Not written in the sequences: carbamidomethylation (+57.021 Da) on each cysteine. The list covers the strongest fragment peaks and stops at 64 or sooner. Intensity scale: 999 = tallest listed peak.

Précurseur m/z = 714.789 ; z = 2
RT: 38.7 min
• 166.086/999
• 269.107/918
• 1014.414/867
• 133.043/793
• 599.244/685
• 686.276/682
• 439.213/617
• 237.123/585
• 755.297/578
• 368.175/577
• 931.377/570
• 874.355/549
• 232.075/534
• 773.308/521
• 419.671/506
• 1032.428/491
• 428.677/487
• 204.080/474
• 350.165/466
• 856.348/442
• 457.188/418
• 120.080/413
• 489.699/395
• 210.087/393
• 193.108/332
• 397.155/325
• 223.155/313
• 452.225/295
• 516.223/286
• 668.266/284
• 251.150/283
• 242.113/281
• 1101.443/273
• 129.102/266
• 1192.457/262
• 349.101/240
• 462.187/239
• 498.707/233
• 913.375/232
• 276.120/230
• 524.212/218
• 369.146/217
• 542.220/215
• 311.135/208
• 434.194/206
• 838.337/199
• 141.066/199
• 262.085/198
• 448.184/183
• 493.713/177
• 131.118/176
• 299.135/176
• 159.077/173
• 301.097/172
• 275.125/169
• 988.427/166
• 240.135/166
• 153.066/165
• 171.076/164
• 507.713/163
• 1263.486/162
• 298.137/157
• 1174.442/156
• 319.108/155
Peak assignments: 166.09 y(1) +F; 237.12 y(2) +A; 397.16 y(3) +C; 269.11 b(2) +HM; 368.18 b(3) +V; 439.21 b(4) +A; 599.24 b(5) +C; 686.28 b(6) +S; 773.31 b(7) +S; 874.36 b(8) +T; 931.38 b(9) +G; 1032.43 b(10) +T; 1192.46 b(11) +C; 1263.49 b(12) +A; 350.17 b(3)-H2O; 668.27 b(6)-H2O; 755.30 b(7)-H2O; 856.35 b(8)-H2O; 428.68 b(8)-H2O(2+); 913.38 b(9)-H2O; 457.19 b(9)-H2O(2+); 1014.41 b(10)-H2O; 507.71 b(10)-H2O(2+); 1174.44 b(11)-H2O; 141.07 int(TG-H2O); 159.08 int(TG); 204.08 int(AC-CO); 232.08 int(AC); 262.09 int(TC); 276.12 int(SST); 301.10 int(ACS-H2O); 319.11 int(ACS); 462.19 int(MVAC); 120.08 Imm-F; 133.04 Imm-C(cam)
Peptide call: HMVACSSTGTCAF [near certain, 99%]
Modifications: only the fixed ones | Elemental formula: C57H89N17O20S3 | Protein: BTB/POZ domain-containing protein KCTD12 (KCTD12, Q96CX2) | Position in protein: 290-302 | Observed mass: 1427.563 Da

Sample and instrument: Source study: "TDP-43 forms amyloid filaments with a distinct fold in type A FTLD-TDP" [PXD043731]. Organism: Homo sapiens. The study determines cryo-EM structures of assembled TDP-43 filaments from prefrontal cortex of individuals with type A FTLD-TDP. Mass spectrometry of the sarkosyl-insoluble, pronase-treated filament fraction was used to identify post-translational modifications of assembled TDP-43. The two runs are STAGE-tip fractions of chymotryptic digests; there is no control group. Proteins were digested with chymotrypsin. The spectra come from Orbitrap Eclipse, and fragmentation was by HCD.